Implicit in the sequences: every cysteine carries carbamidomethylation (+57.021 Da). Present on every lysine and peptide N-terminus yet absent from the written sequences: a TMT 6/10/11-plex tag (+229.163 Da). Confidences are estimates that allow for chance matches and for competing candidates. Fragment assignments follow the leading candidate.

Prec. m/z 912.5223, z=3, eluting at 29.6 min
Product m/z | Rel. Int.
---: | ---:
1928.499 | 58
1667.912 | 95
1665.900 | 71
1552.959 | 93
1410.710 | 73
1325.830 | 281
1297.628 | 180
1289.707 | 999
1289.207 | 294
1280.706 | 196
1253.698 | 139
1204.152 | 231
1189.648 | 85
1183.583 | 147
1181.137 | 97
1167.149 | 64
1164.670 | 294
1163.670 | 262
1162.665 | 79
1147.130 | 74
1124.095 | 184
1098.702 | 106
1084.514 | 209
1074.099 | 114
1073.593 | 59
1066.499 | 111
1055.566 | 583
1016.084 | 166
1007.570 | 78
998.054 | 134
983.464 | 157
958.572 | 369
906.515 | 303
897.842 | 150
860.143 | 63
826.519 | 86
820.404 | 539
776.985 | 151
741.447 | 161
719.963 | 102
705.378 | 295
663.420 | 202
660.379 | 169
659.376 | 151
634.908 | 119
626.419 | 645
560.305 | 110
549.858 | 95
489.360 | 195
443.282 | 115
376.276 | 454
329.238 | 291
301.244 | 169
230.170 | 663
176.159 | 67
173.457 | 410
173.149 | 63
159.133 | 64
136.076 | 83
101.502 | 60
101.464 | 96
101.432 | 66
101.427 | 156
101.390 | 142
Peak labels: 376.28 = y1; 489.36 = y2; 626.42 = y3; 741.45 = y4; 1098.70 = y5; 549.86 = y5²⁺; 634.91 = y7²⁺; 1325.83 = y8; 663.42 = y8²⁺; 719.96 = y9²⁺; 1552.96 = y10; 776.99 = y10²⁺; 826.52 = y11²⁺; 958.57 = y13²⁺; 1016.08 = y14²⁺; 1073.59 = y15²⁺; 1147.13 = y16²⁺; 1204.15 = y17²⁺; 329.24 = b1; 443.28 = b2; 705.38 = b4; 820.40 = b5; 983.46 = b6; 1084.51 = b7; 1183.58 = b8; 1297.63 = b9; 1410.71 = b10; 998.05 = b14²⁺; 1055.57 = b15²⁺; 1124.10 = b16²⁺; 1007.57 = y14-NH3²⁺; 1066.50 = b7-H2O; 301.24 = a1; 906.52 = precursor-H2O³⁺; 136.08 = immonium Y; 230.17 = cleaved tag; 1074.10 = y15²⁺ iso1
Candidate sequences:
* VNFDDYTVNLGGLKDHIK	secure
Modified residues: only the fixed ones
Molecular formula: C116[13C]12H202N27[15N]3O35
Precursor error: +6.9 ppm
Backbone bonds with an ion: 16 of 17
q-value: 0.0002
Source protein: Glutamine--fructose-6-phosphate aminotransferase [isomerizing] 1 (GFPT1, Q06210)
Order not shown by the fragments: G12-L13

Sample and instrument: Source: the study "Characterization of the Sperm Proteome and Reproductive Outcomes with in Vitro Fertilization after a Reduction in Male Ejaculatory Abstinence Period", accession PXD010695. The sample was taken from Homo sapiens. Sample details: material: sperm from semen; clinical group: normal. Digestion of the proteins employed trypsin. Acquired on Orbitrap Fusion with HCD.